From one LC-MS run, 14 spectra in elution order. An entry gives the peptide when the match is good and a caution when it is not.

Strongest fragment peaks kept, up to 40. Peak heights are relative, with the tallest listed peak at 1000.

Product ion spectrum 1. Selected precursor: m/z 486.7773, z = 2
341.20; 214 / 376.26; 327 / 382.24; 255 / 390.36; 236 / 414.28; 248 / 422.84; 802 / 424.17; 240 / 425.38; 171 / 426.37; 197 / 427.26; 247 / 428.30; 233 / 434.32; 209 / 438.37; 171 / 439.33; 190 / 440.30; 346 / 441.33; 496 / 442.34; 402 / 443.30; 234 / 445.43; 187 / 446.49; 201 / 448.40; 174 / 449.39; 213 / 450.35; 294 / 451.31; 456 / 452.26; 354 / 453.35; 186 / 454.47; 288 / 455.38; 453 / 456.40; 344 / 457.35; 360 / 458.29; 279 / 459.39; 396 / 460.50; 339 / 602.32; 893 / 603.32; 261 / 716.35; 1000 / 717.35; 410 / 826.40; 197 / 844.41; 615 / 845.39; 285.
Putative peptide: KKNPEAASK
Probability correct: 80%
Other possibilities: none close
Peaks accounted for:
376.26: y4
422.84: y8++
450.35: b4-H2O
602.32: y6
603.32: y6 13C
716.35: y7
717.35: y7 13C
826.40: b8
844.41: y8
845.39: y8 13C

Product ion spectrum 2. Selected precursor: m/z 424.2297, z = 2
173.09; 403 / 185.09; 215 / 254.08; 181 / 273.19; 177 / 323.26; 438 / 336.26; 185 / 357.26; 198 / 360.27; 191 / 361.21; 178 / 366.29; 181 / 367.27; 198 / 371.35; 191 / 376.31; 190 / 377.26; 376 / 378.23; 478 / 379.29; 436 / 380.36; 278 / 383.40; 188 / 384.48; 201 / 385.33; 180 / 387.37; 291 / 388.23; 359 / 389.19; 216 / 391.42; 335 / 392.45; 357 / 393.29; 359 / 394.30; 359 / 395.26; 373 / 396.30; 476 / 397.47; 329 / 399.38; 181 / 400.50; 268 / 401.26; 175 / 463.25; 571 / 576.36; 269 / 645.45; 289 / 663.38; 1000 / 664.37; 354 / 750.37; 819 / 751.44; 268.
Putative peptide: SPSVSKDK
Probability correct: 70%
Other possibilities: none close
Peaks accounted for:
185.09: b2
254.08: b3-H2O
371.35: b4
576.36: y5
645.45: y6-H2O
663.38: y6
664.37: y6 13C

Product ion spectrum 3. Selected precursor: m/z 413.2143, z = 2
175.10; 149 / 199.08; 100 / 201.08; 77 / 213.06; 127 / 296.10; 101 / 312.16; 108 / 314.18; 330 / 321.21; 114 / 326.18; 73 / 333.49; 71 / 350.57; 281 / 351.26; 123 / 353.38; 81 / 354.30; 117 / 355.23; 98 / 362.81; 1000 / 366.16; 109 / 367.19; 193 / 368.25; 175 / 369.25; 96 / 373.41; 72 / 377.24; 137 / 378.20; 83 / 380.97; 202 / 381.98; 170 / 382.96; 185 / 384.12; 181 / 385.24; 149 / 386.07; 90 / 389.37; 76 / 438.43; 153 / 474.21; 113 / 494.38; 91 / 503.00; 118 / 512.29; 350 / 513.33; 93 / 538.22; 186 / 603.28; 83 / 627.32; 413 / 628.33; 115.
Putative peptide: TPDISHR
Probability correct: 75%
Other possibilities: none close
Peaks accounted for:
175.10: y1
199.08: b2
296.10: b3-H2O
312.16: y2
314.18: b3
326.18: b6++
362.81: y6++
512.29: y4
513.33: y4 13C
627.32: y5
628.33: y5 13C

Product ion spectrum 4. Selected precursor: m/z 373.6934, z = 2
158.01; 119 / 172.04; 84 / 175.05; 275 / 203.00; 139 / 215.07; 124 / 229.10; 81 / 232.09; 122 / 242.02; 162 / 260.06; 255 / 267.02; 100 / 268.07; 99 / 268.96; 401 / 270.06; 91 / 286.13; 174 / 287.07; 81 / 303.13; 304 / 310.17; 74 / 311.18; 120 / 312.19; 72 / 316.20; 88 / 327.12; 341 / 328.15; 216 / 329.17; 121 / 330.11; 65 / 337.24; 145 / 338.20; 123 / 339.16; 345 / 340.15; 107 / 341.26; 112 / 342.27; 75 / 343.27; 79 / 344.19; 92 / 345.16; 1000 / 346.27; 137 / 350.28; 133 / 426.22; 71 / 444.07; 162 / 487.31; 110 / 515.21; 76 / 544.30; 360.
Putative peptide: DSGIAAGR
Probability correct: 85%
Other possibilities: none close
Elemental formula: C29H51N11O12
Residues the ladder does not order: I4-A5, G7-R8
Peaks accounted for:
158.01: y1-NH3
175.05: y1 or a2
203.00: b2
215.07: y2-NH3
232.09: y2 or a3
242.02: b3-H2O
260.06: b3
286.13: y3-NH3
303.13: y3
316.20: y7++
426.22: b5-H2O
444.07: b5
487.31: y5
515.21: b6
544.30: y6

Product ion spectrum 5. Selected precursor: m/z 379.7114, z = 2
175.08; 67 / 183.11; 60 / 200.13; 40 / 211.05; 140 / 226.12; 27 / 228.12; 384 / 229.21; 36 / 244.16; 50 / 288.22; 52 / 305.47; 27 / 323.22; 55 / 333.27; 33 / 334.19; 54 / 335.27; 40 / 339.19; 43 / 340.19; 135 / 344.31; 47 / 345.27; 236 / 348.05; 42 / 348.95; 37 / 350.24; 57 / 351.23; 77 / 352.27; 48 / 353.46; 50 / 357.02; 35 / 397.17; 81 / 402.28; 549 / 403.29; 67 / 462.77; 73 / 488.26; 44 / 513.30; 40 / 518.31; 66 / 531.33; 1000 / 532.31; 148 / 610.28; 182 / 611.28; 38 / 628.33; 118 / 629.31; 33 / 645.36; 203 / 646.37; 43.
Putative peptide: LNEGGLR
Probability correct: 95%
Other possibilities: none close
Elemental formula: C31H55N11O11
Residues the ladder does not order: none
Peaks accounted for:
175.08: y1
200.13: a2
211.05: b2-NH3
228.12: b2
288.22: y2
323.22: y6++
339.19: b3-H2O
340.19: b3-NH3
345.27: y3
397.17: b4-NH3
402.28: y4
403.29: y4 13C
513.30: y5-H2O
531.33: y5
532.31: y5 13C
628.33: y6-NH3
629.31: y6-NH3 13C
645.36: y6
646.37: y6 13C

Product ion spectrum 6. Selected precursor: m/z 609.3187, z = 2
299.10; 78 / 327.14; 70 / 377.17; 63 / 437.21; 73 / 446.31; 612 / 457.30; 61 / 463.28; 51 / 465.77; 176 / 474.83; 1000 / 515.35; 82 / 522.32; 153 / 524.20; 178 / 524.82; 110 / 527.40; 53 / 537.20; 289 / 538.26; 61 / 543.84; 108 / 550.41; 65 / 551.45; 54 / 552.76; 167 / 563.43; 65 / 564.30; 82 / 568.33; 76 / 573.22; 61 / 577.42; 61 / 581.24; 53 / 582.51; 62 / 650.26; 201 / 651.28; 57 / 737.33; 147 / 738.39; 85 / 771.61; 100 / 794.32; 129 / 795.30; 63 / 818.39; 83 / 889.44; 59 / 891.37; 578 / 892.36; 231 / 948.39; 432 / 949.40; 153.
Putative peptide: IGVGPGSIC[Carbamidomethyl]TTR
Probability correct: 99%
Other possibilities: none close
Elemental formula: C50H88N16O17S
Residues the ladder does not order: T10-R12
Peaks accounted for:
299.10: a4
327.14: b4
377.17: y3
437.21: y8-H2O++
446.31: y8++
463.28: b6-H2O
465.77: y9-H2O++
474.83: y9++
515.35: y10-H2O++
524.20: y10++
537.20: y4
538.26: y4 13C
543.84: y11-H2O++
552.76: y11++
568.33: b7
650.26: y5
651.28: y5 13C
737.33: y6
738.39: y6 13C
794.32: y7
795.30: y7 13C
891.37: y8
892.36: y8 13C
948.39: y9
949.40: y9 13C

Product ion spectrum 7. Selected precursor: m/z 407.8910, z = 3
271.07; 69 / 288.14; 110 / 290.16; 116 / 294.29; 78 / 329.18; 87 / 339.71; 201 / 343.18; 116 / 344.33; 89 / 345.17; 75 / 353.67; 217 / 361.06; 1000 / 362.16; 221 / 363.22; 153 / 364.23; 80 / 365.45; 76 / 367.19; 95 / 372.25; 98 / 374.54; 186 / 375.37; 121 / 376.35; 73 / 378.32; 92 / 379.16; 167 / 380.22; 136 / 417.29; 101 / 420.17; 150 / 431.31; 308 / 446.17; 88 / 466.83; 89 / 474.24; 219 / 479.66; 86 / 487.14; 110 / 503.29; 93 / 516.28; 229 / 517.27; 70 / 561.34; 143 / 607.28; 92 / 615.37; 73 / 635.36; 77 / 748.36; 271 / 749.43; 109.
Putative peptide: VRYTDLIADR
Probability correct: 85%
Other possibilities: none close
Elemental formula: C53H88N16O17
Residues the ladder does not order: V1-D5, D9-R10
Peaks accounted for:
290.16: y2
294.29: y5++
361.06: y3
362.16: y3 13C
431.31: b7++
466.83: b8++
474.24: y4
503.29: b4-NH3
635.36: b5
748.36: b6
749.43: b6 13C

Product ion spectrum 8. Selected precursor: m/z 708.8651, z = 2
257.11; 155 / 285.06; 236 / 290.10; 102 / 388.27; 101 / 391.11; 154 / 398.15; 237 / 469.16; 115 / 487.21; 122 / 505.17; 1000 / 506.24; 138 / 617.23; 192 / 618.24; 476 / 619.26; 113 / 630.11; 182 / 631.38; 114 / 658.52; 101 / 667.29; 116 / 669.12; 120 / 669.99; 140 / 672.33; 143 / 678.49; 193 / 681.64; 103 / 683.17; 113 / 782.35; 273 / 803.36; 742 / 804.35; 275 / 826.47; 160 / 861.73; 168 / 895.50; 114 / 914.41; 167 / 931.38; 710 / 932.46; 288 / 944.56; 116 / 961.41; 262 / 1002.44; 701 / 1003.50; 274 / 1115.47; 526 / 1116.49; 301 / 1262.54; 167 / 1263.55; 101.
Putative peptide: unidentified

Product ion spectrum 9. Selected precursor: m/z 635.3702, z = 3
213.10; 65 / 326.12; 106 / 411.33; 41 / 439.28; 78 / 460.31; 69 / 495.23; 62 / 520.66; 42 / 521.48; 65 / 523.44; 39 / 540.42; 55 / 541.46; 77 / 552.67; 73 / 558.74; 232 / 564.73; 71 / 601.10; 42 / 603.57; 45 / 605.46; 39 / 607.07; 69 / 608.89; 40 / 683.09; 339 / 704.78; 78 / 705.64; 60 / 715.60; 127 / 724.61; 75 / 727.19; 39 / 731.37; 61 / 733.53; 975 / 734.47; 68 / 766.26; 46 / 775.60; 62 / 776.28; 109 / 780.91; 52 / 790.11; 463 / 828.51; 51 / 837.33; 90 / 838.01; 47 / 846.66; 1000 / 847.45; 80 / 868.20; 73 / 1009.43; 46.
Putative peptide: LVLLTTPNIAHSALPSTR
Probability correct: 90%
Other possibilities: none close
Elemental formula: C85H146N24O25
Residues the ladder does not order: L1-V2, T6-H11, S12-L14, P15-R18
Peaks accounted for:
213.10: b2
326.12: b3
411.33: a4
439.28: b4
460.31: y4
540.42: b5
558.74: y16-H2O+++
683.09: y13++
731.37: y7
733.53: y14++
780.91: y15-H2O++
790.11: y15++
837.33: y16-H2O++
846.66: y16++

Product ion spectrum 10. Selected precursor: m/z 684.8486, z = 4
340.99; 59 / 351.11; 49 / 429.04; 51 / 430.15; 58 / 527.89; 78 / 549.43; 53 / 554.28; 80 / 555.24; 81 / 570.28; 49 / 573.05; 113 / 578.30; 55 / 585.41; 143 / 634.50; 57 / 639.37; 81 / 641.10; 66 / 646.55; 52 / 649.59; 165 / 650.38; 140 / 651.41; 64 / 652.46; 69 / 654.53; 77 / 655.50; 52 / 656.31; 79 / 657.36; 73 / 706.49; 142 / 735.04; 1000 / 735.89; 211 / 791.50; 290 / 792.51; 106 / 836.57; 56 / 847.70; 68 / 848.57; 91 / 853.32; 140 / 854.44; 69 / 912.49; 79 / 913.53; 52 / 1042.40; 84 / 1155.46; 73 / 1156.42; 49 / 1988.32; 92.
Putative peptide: VKETEYYEILGLEAEATEHDIKR
Probability correct: 90%
Other possibilities: none close
Elemental formula: C121H190N30O42
Residues the ladder does not order: V1-Y7, A14-R23
Peaks accounted for:
570.28: b5-NH3
578.30: b9++
585.41: y10++
649.59: y11++
654.53: b11-H2O++
706.49: y12++
735.04: y13++
791.50: y14++
912.49: y16++
1042.40: b8
1155.46: b9
1156.42: b9 13C

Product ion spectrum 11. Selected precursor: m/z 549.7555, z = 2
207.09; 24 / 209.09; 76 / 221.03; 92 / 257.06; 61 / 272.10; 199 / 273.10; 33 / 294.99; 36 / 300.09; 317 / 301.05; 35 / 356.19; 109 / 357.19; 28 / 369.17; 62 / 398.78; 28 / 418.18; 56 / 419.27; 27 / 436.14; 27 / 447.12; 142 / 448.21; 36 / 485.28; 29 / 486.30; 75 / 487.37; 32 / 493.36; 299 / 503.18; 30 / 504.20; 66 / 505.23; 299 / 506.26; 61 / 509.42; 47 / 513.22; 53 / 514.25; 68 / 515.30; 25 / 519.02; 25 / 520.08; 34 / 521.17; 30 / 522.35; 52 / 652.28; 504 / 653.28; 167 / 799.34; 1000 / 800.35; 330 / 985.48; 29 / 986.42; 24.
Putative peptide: unidentified

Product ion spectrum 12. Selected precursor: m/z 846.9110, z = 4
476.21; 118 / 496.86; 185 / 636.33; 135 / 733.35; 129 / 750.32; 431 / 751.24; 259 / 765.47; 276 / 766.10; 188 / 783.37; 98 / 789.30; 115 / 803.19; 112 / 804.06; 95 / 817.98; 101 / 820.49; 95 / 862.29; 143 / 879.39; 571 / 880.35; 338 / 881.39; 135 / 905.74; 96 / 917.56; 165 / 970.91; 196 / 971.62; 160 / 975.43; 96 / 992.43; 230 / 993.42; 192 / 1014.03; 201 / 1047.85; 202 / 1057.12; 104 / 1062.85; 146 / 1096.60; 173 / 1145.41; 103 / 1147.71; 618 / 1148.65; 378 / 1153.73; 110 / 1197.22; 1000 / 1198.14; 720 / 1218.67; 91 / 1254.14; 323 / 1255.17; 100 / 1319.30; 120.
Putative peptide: VTSQDSLMYGVKPHIFLFDDVLENC[Carbamidomethyl]ETAR
Probability correct: 90%
Other possibilities: none close
Elemental formula: C149H230N38O48S2
Residues the ladder does not order: V1-D20, E26-R29
Peaks accounted for:
476.21: y4
496.86: y8++
636.33: y5
733.35: y6-NH3
750.32: y6
751.24: y6 13C
765.47: b20+++
862.29: y7-NH3 or b8
879.39: y7
880.35: y7 13C
975.43: y8-NH3
992.43: y8
1147.71: b20++
1197.22: b21++

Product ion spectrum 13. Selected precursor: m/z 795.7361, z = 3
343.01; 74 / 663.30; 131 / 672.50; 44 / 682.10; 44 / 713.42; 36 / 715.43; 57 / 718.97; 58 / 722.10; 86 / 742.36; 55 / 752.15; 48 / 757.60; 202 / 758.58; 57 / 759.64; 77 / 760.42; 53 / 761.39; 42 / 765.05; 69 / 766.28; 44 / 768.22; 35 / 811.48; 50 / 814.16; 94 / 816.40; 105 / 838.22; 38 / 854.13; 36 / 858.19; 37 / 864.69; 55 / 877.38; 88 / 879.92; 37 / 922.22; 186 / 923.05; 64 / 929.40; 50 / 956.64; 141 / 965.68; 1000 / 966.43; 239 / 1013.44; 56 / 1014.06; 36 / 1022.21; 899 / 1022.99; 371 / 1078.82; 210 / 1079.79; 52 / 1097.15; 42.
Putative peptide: DNIISDTIAVDAVHQLMLC[Carbamidomethyl]TR
Probability correct: 90%
Other possibilities: none close
Elemental formula: C100H169N29O34S2
Residues the ladder does not order: D1-N2, I8-A9, D11-R21
Peaks accounted for:
343.01: b3
663.30: y5-NH3 or y11-H2O++
672.50: y11++
722.10: y12++
742.36: b7-NH3
757.60: y13++ or y20+++
814.16: y14++
864.69: y15++
922.22: y16++
956.64: y17-H2O++
965.68: y17++
1022.21: y18++
1078.82: y19++

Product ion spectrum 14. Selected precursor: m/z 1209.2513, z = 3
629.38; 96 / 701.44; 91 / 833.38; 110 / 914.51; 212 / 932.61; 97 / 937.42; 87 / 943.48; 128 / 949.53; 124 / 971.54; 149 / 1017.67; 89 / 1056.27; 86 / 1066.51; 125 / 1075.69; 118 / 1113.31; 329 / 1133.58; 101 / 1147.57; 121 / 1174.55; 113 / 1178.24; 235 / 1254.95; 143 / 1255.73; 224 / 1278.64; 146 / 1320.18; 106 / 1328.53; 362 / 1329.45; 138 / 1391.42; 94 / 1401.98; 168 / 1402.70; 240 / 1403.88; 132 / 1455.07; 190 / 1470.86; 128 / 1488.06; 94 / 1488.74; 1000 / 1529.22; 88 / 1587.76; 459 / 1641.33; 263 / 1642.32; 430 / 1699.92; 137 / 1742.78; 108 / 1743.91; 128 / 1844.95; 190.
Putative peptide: GGIFPTPTSLPSVFPESAVC[Carbamidomethyl]C[Carbamidomethyl]VNC[Carbamidomethyl]VTFENLPTK
Probability correct: 60%
Other possibilities: none close
Peaks accounted for:
701.44: y6
932.61: y8-NH3
949.53: y8
971.54: b10
1113.31: y19++
1254.95: b13
1328.53: y23++
1401.98: b14
1641.33: b30++
1699.92: y30++

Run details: The sample comes from Trypanosoma cruzi Dm28c. Recorded for this sample: strain: Dm28c; treatment: pull-down bait TcSub2. Digestion protease: trypsin. What were the spectra measured on? LTQ Orbitrap XL ETD. Fragment tolerance: 0.5 m/z.